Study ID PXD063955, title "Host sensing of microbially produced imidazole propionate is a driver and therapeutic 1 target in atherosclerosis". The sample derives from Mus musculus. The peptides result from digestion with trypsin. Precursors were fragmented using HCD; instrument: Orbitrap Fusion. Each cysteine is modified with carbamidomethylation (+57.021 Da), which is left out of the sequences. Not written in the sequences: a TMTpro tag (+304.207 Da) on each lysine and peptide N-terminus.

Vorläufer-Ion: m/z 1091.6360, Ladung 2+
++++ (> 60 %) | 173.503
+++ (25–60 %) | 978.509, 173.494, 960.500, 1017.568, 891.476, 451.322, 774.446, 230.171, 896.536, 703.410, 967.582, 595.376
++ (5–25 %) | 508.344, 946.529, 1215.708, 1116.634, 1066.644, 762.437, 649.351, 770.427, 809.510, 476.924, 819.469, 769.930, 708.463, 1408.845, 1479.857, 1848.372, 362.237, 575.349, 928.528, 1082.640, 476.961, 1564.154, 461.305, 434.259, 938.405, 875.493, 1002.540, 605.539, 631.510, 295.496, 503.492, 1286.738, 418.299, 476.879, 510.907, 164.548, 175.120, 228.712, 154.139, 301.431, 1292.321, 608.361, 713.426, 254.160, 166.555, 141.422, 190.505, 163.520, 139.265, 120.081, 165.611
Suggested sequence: GVNQATAAVVASTISGK (confidence 99%)
Calculated mass: 2181.2614 Da | Mass error: -1.8 ppm | Explained intensity: 41% | Bonds covered: 16 of 16 | Source protein: Huntingtin-interacting protein 1 (Hip1, Q8VD75) | Location: 933-949 | Order not shown by the fragments: none
Fragment annotation:
- b8, 1017.568
- y1, 451.322
- b5, 774.446
- y6, 896.536
- b4, 703.410
- y7, 967.582
- y3, 595.376
- y2, 508.344
- b7, 946.529
- b10, 1215.708
- b9, 1116.634
- y8, 1066.644
- y5, 809.510
- y4, 708.463
- y12, 1408.845
- y13, 1479.857
- b1, 362.237
- b3, 575.349
- b7-H2O, 928.528
- precursor-H2O 2+, 1082.640
- b2, 461.305
- b6, 875.493
- b11, 1286.738